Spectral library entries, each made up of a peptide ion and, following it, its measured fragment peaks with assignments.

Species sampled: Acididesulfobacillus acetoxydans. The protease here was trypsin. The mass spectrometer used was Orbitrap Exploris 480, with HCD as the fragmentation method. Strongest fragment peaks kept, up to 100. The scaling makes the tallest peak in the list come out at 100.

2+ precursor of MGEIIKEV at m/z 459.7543
moz = 102.055; relInt = 11; id = imm(E)
moz = 104.040; relInt = 2
moz = 104.046; relInt = 2
moz = 104.053; relInt = 100; id = imm(M)
moz = 110.072; relInt = 3
moz = 116.054; relInt = 2
moz = 118.087; relInt = 7; id = y1
moz = 120.081; relInt = 38
moz = 120.092; relInt = 2
moz = 129.103; relInt = 55
moz = 130.087; relInt = 2
moz = 136.077; relInt = 23
moz = 141.067; relInt = 2
moz = 143.084; relInt = 2
moz = 143.119; relInt = 3
moz = 144.048; relInt = 2
moz = 147.045; relInt = 2
moz = 147.114; relInt = 3
moz = 157.134; relInt = 2
moz = 161.076; relInt = 8; id = a2
moz = 165.103; relInt = 7
moz = 169.135; relInt = 3
moz = 171.114; relInt = 3
moz = 175.121; relInt = 2
moz = 183.113; relInt = 3
moz = 185.166; relInt = 2
moz = 187.073; relInt = 7; id = internal-GE
moz = 189.070; relInt = 27; id = b2
moz = 189.091; relInt = 3
moz = 195.113; relInt = 2
moz = 197.131; relInt = 3
moz = 199.181; relInt = 2; id = internal-II-CO
moz = 215.141; relInt = 3; id = internal-EI-CO
moz = 218.151; relInt = 2
moz = 223.109; relInt = 11
moz = 227.178; relInt = 2; id = internal-II
moz = 229.120; relInt = 12; id = y2-H2O
moz = 240.135; relInt = 6; id = internal-KE-H2O
moz = 242.187; relInt = 18; id = internal-IK
moz = 243.136; relInt = 4; id = internal-EI
moz = 247.131; relInt = 2; id = y2
moz = 251.105; relInt = 4
moz = 258.147; relInt = 3; id = internal-KE
moz = 259.109; relInt = 2
moz = 272.162; relInt = 3
moz = 275.210; relInt = 2
moz = 276.135; relInt = 2
moz = 290.119; relInt = 3; id = a3
moz = 300.157; relInt = 29; id = internal-GEI
moz = 318.113; relInt = 29; id = b3
moz = 318.158; relInt = 2
moz = 353.223; relInt = 2; id = internal-IKE-H2O
moz = 357.218; relInt = 2; id = y3-H2O
moz = 371.231; relInt = 5; id = internal-IKE
moz = 375.226; relInt = 38; id = y3
moz = 377.215; relInt = 3
moz = 380.871; relInt = 2
moz = 383.195; relInt = 2
moz = 385.249; relInt = 3
moz = 403.204; relInt = 4; id = a4
moz = 413.241; relInt = 12; id = internal-GEII
moz = 425.243; relInt = 2
moz = 426.720; relInt = 2
moz = 431.196; relInt = 6; id = b4
moz = 435.752; relInt = 3
moz = 451.257; relInt = 2
moz = 457.757; relInt = 2
moz = 468.331; relInt = 5
moz = 484.319; relInt = 6; id = internal-EIIK
moz = 488.310; relInt = 20; id = y4
moz = 516.297; relInt = 2
moz = 522.277; relInt = 3
moz = 541.336; relInt = 2
moz = 570.805; relInt = 10
moz = 575.286; relInt = 2
moz = 589.341; relInt = 2
moz = 595.345; relInt = 3
moz = 598.291; relInt = 2
moz = 601.397; relInt = 8; id = y5
moz = 606.368; relInt = 4
moz = 613.357; relInt = 4
moz = 642.383; relInt = 2
moz = 652.374; relInt = 6
moz = 653.365; relInt = 2
moz = 657.399; relInt = 5
moz = 658.382; relInt = 2
moz = 670.381; relInt = 19
moz = 696.444; relInt = 3
moz = 712.426; relInt = 3; id = y6-H2O
moz = 721.394; relInt = 8
moz = 730.438; relInt = 5; id = y6
moz = 755.470; relInt = 6
moz = 769.449; relInt = 4; id = y7-H2O
moz = 783.421; relInt = 2
moz = 784.408; relInt = 2
moz = 787.461; relInt = 28; id = y7
moz = 801.419; relInt = 5; id = b7
moz = 806.416; relInt = 2
moz = 841.481; relInt = 2
moz = 852.436; relInt = 5
How sure: 99%

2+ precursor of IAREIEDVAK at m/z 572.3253
moz = 101.835; relInt = 3
moz = 110.072; relInt = 9
moz = 129.103; relInt = 37; id = y1-H2O
moz = 129.115; relInt = 2; id = imm(R)
moz = 130.087; relInt = 18; id = y1-NH3
moz = 142.061; relInt = 2
moz = 143.118; relInt = 6
moz = 147.114; relInt = 35; id = y1
moz = 171.114; relInt = 3
moz = 175.120; relInt = 17
moz = 184.073; relInt = 16
moz = 195.041; relInt = 5
moz = 200.140; relInt = 8; id = y2-H2O
moz = 201.099; relInt = 4
moz = 201.124; relInt = 2; id = y2-NH3
moz = 202.083; relInt = 3
moz = 212.067; relInt = 17
moz = 218.151; relInt = 28; id = y2
moz = 229.094; relInt = 18
moz = 229.122; relInt = 2
moz = 230.077; relInt = 4
moz = 246.157; relInt = 17
moz = 282.073; relInt = 2
moz = 284.198; relInt = 7
moz = 309.084; relInt = 4
moz = 310.068; relInt = 11
moz = 317.114; relInt = 3
moz = 317.220; relInt = 17; id = y3
moz = 317.263; relInt = 2
moz = 326.111; relInt = 3
moz = 327.095; relInt = 10
moz = 341.232; relInt = 2; id = b3
moz = 344.123; relInt = 8
moz = 357.190; relInt = 6; id = internal-ARE
moz = 372.676; relInt = 3
moz = 374.216; relInt = 45
moz = 381.680; relInt = 11
moz = 386.130; relInt = 2
moz = 396.116; relInt = 3
moz = 397.102; relInt = 2
moz = 413.143; relInt = 3
moz = 414.126; relInt = 5
moz = 414.218; relInt = 13; id = b7²⁺
moz = 431.152; relInt = 3
moz = 431.217; relInt = 5
moz = 432.249; relInt = 4; id = y4
moz = 434.728; relInt = 2
moz = 449.754; relInt = 6
moz = 465.135; relInt = 2
moz = 470.277; relInt = 4; id = b4
moz = 483.156; relInt = 3
moz = 487.301; relInt = 59
moz = 487.758; relInt = 5
moz = 493.136; relInt = 3
moz = 494.119; relInt = 3
moz = 497.284; relInt = 4
moz = 510.161; relInt = 4
moz = 511.147; relInt = 5
moz = 515.778; relInt = 3; id = y9²⁺
moz = 528.170; relInt = 5
moz = 538.260; relInt = 3
moz = 544.320; relInt = 4
moz = 547.248; relInt = 2
moz = 563.315; relInt = 5; id = precursor-H2O²⁺
moz = 563.808; relInt = 5; id = precursor-NH3²⁺
moz = 564.287; relInt = 4
moz = 583.360; relInt = 5; id = b5
moz = 596.227; relInt = 2
moz = 600.385; relInt = 31
moz = 610.369; relInt = 4
moz = 623.243; relInt = 2
moz = 624.230; relInt = 5
moz = 625.297; relInt = 14
moz = 641.255; relInt = 6
moz = 658.277; relInt = 3
moz = 697.402; relInt = 4
moz = 712.399; relInt = 10; id = b6
moz = 714.435; relInt = 33
moz = 755.431; relInt = 2
moz = 762.355; relInt = 24
moz = 784.432; relInt = 4
moz = 785.421; relInt = 2
moz = 801.462; relInt = 65
moz = 810.409; relInt = 2; id = b7-NH3
moz = 827.430; relInt = 100; id = b7
moz = 827.636; relInt = 2
moz = 861.424; relInt = 16
moz = 898.472; relInt = 7
moz = 916.489; relInt = 67
moz = 926.497; relInt = 40; id = b8
moz = 969.543; relInt = 12; id = a9
moz = 970.525; relInt = 6
moz = 974.502; relInt = 5
moz = 997.536; relInt = 38; id = b9
moz = 1013.509; relInt = 7
moz = 1014.554; relInt = 2
moz = 1015.542; relInt = 6
moz = 1023.483; relInt = 4
moz = 1030.536; relInt = 7
moz = 1040.517; relInt = 17
How sure: 99%

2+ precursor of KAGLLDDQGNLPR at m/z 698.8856
moz = 101.072; relInt = 5; id = imm(Q)
moz = 101.108; relInt = 12; id = a1
moz = 101.607; relInt = 3
moz = 110.072; relInt = 6
moz = 114.172; relInt = 4
moz = 129.103; relInt = 100
moz = 133.074; relInt = 3
moz = 140.968; relInt = 3
moz = 143.119; relInt = 3; id = internal-GL-CO
moz = 147.114; relInt = 2
moz = 155.119; relInt = 5
moz = 171.114; relInt = 4; id = internal-GL
moz = 173.129; relInt = 3
moz = 175.120; relInt = 8; id = y1
moz = 182.130; relInt = 5; id = b2-H2O
moz = 183.114; relInt = 6; id = b2-NH3
moz = 183.150; relInt = 4
moz = 197.166; relInt = 3
moz = 200.140; relInt = 14; id = b2
moz = 230.151; relInt = 4
moz = 240.136; relInt = 4; id = b3-NH3
moz = 242.151; relInt = 6; id = internal-AGL
moz = 255.147; relInt = 11; id = y2-NH3
moz = 257.162; relInt = 5; id = b3
moz = 272.173; relInt = 24; id = y2
moz = 284.199; relInt = 2; id = internal-GLL
moz = 325.225; relInt = 5
moz = 342.252; relInt = 17; id = a4
moz = 353.220; relInt = 3; id = b4-NH3
moz = 355.236; relInt = 4; id = internal-AGLL
moz = 370.248; relInt = 14; id = b4
moz = 385.260; relInt = 5; id = y3
moz = 400.295; relInt = 3
moz = 428.293; relInt = 4
moz = 455.337; relInt = 14; id = a5
moz = 464.266; relInt = 3
moz = 483.334; relInt = 15; id = b5
moz = 499.303; relInt = 4; id = y4
moz = 525.286; relInt = 3
moz = 526.276; relInt = 3
moz = 556.324; relInt = 18; id = y5
moz = 563.330; relInt = 6
moz = 581.333; relInt = 3; id = b6-NH3
moz = 585.290; relInt = 3
moz = 596.645; relInt = 4
moz = 598.361; relInt = 15; id = b6
moz = 599.347; relInt = 3
moz = 634.349; relInt = 8
moz = 634.843; relInt = 9; id = y12²⁺
moz = 642.353; relInt = 3
moz = 667.367; relInt = 6
moz = 676.406; relInt = 6
moz = 681.365; relInt = 5
moz = 684.383; relInt = 53; id = y6
moz = 689.393; relInt = 5
moz = 689.882; relInt = 19; id = precursor-H2O²⁺
moz = 690.375; relInt = 45; id = precursor-NH3²⁺
moz = 692.710; relInt = 3
moz = 693.716; relInt = 5
moz = 710.367; relInt = 3
moz = 711.370; relInt = 6
moz = 713.388; relInt = 20; id = b7
moz = 714.380; relInt = 6
moz = 756.374; relInt = 3
moz = 760.359; relInt = 3
moz = 781.402; relInt = 3; id = y7-H2O
moz = 782.394; relInt = 3
moz = 799.412; relInt = 44; id = y7
moz = 804.485; relInt = 4
moz = 866.458; relInt = 6
moz = 867.453; relInt = 8
moz = 869.491; relInt = 4
moz = 875.550; relInt = 3
moz = 893.969; relInt = 6
moz = 894.467; relInt = 7
moz = 895.458; relInt = 3
moz = 898.456; relInt = 3
moz = 914.203; relInt = 3
moz = 914.438; relInt = 74; id = y8
moz = 967.521; relInt = 10
moz = 968.514; relInt = 24
moz = 970.537; relInt = 2
moz = 1010.507; relInt = 2; id = y9-NH3
moz = 1012.498; relInt = 7
moz = 1013.485; relInt = 4
moz = 1027.523; relInt = 80; id = y9
moz = 1066.569; relInt = 4
moz = 1067.586; relInt = 15
moz = 1068.574; relInt = 7
moz = 1097.592; relInt = 5
moz = 1125.605; relInt = 10; id = b11
moz = 1140.610; relInt = 14; id = y10
moz = 1165.643; relInt = 4
moz = 1166.647; relInt = 12
moz = 1197.631; relInt = 80; id = y11
moz = 1261.664; relInt = 3
moz = 1262.662; relInt = 5
moz = 1267.686; relInt = 12
moz = 1268.670; relInt = 83; id = y12
moz = 1278.649; relInt = 5
How sure: 99%